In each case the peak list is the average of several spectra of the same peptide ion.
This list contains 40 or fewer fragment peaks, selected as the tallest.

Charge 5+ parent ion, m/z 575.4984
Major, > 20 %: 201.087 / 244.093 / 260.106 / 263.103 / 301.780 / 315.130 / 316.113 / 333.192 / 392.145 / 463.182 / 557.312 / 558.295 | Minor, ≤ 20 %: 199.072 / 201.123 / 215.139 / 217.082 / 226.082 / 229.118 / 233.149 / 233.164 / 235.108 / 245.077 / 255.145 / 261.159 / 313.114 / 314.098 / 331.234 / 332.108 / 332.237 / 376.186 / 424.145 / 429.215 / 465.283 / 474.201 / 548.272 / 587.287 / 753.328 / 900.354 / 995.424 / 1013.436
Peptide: MQVDLLGSAQSAHALHLFHQHSPLVH, low
Interpreted peaks:
m/z 255.145: y2
m/z 260.106: b2
m/z 465.283: y4
m/z 474.201: b4
m/z 558.295: y14^3
m/z 587.287: b5

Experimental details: The sample analysed here came from Escherichia coli. The fragmentation method was HCD.